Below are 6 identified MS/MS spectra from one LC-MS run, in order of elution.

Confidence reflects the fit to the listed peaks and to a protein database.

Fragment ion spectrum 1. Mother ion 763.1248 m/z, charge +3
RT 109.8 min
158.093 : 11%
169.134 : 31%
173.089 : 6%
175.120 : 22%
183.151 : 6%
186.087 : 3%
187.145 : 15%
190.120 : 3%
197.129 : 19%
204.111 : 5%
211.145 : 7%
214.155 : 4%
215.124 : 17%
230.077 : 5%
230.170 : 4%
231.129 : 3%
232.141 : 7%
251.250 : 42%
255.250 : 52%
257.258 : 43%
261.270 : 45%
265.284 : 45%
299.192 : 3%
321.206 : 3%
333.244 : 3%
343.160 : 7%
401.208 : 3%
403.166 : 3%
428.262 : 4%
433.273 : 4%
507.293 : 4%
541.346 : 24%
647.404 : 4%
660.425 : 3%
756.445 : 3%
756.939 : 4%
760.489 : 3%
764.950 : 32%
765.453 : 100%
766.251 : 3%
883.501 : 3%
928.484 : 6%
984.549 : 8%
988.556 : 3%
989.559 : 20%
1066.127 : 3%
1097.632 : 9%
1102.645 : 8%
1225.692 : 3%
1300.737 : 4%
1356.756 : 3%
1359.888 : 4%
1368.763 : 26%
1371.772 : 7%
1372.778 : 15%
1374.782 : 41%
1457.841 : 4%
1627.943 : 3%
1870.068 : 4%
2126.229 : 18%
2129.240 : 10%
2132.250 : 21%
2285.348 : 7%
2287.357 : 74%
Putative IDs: {"[+304.2071]-LLELGPK[+304.2071]PEVAQQTR": "good"}
Peak labels: 158.093 (y1-NH3) | 175.120 (y1) | 660.425 (b3) | 928.484 (y8) | 1359.888 (b7) | 1457.841 (y10) | 1627.943 (y12) | 1870.068 (y14) | 2287.357 (precursor)

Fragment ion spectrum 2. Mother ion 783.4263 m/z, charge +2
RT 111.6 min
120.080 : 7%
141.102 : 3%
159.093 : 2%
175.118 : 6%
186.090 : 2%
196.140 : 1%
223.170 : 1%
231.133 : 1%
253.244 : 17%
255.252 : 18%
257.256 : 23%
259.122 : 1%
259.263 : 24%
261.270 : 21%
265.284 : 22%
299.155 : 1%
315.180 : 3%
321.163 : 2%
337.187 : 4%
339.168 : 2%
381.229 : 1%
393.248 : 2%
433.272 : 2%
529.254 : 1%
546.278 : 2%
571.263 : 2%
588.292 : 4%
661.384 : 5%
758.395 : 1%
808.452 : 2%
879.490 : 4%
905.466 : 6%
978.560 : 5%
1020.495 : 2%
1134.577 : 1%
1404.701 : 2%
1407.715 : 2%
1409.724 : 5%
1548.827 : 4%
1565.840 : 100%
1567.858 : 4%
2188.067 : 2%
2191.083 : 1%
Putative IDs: {"[+304.2071]-QIDFAVPANMR": "good"}
Peak labels: 120.080 (imm. F) | 175.118 (y1) | 433.272 (b1) | 571.263 (y5-NH3) | 588.292 (y5) | 661.384 (b3) | 758.395 (y7) | 808.452 (b4) | 879.490 (b5) | 905.466 (y8) | 978.560 (b6) | 1020.495 (y9) | 1565.840 (precursor)

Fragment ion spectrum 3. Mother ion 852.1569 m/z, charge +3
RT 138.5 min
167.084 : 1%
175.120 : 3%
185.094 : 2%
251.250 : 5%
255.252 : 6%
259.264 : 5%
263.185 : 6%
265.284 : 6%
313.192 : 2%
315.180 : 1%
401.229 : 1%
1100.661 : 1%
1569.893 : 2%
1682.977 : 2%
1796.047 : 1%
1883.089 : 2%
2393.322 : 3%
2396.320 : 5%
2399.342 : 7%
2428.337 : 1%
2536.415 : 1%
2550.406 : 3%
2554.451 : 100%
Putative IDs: {"[+304.2071]-LVSRPQDALEGVILSPSLEAR": "good"}
Peak labels: 175.120 (y1) | 1569.893 (b12) | 1682.977 (b13) | 1796.047 (b14) | 1883.089 (b15) | 2554.451 (precursor)

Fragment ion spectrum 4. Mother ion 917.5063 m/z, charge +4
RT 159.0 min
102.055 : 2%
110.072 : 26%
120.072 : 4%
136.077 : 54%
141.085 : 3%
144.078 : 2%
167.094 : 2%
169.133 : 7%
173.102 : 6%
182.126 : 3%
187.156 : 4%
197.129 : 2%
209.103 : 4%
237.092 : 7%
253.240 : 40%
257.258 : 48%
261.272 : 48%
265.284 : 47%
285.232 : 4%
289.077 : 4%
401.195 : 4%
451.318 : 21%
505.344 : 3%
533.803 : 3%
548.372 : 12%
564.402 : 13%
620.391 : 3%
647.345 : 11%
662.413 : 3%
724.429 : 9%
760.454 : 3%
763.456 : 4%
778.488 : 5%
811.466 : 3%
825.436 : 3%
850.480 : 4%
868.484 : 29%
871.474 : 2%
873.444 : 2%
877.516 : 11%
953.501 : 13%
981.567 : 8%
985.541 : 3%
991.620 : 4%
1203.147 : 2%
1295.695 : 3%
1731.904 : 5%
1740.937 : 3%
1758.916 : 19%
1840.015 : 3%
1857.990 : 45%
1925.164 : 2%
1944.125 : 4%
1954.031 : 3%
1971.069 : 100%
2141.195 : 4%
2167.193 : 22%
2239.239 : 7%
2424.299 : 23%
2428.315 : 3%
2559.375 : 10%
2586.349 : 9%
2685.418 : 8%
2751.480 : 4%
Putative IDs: {"[+304.2071]-TLTGTVIDSGDGVTHVIPVAEGYVIGSC[+57.0215]IK[+304.2071]": "good"}
Peak labels: 102.055 (imm. E) | 110.072 (imm. H) | 136.077 (imm. Y) | 169.133 (internal PV-CO) | 197.129 (internal PV) | 451.318 (y1) | 564.402 (y2) | 620.391 (b3) | 724.429 (y3) | 760.454 (b5-H2O) | 811.466 (y4) | 850.480 (y5-H2O) | 868.484 (y5) | 877.516 (b6) | 981.567 (y6) | 1758.916 (b15) | 1857.990 (b16) | 1971.069 (b17) | 2167.193 (b19) | 2424.299 (b22)

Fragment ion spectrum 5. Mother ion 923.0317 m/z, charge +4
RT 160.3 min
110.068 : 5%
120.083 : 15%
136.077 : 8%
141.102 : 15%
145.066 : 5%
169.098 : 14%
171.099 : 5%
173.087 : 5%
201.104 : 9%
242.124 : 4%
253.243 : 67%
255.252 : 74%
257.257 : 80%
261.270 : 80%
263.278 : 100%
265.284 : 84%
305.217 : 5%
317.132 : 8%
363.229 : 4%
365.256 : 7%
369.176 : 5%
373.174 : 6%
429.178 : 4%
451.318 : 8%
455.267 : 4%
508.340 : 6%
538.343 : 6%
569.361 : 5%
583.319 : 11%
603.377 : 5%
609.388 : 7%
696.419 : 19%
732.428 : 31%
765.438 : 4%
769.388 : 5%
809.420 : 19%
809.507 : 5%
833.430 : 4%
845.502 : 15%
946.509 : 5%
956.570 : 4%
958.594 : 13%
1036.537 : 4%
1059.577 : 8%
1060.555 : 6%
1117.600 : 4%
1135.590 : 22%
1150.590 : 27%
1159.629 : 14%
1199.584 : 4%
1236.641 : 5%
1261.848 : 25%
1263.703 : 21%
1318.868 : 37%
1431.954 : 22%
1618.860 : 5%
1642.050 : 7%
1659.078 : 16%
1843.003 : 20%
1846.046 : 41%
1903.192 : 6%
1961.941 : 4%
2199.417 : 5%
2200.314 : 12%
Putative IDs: {"[+304.2071]-AQVEIITDGEEPAEMIQVLGPK[+304.2071]PALK[+304.2071]": "good"}
Peak labels: 451.318 (y1) | 603.377 (b3) | 732.428 (b4) | 845.502 (b5) | 958.594 (b6) | 1261.848 (y6) | 1318.868 (y7) | 1431.954 (y8) | 1642.050 (y10-NH3) | 1659.078 (y10) | 1903.192 (y12) | 2200.314 (y15)

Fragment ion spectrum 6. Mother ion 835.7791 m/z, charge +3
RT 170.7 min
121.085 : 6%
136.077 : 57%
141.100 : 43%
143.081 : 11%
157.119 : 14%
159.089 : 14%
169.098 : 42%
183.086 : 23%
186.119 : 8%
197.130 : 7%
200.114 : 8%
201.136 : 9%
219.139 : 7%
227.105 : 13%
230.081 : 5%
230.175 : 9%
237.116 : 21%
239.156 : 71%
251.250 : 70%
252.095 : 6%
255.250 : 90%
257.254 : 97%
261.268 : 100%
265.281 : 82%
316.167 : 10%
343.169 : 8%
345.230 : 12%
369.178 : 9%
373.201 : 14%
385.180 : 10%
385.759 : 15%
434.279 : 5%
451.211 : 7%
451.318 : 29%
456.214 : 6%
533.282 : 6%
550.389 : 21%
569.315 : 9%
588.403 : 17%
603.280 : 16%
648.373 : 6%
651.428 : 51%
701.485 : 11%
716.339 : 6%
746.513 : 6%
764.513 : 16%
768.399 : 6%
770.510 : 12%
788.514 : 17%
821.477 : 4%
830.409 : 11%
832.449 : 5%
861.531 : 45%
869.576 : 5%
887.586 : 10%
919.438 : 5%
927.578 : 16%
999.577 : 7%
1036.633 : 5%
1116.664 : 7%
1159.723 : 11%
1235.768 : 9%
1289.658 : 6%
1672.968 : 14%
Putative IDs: {"[+42.0106]-ASSPAFLSAQDVGSFAYLTVK[+304.2071]": "good"}
Peak labels: 136.077 (imm. Y) | 451.318 (y1) | 456.214 (b5) | 550.389 (y2) | 603.280 (b6) | 651.428 (y3) | 746.513 (y4-H2O) | 764.513 (y4) | 927.578 (y5)

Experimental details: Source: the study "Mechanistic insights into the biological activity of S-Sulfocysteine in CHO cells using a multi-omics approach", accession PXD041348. The specimen is from Cricetulus griseus. Cell pellets lysed in RIPA, reduced/alkylated, on-bead trypsin digestion (KingFisher), TMTpro 16plex labeling, mixed, high-pH reversed-phase fractionation; nanoLC on Aurora C18 column with timsTOF Pro in DDA-PASEF positive mode. Sample details: run type: fraction series; strain: CHO-K1 GS; material: cells; extract: tryptic peptides, high pH reversed-phase fraction; fraction: fraction 3. The enzyme used for digestion was trypsin. Instrument used: timsTOF Pro.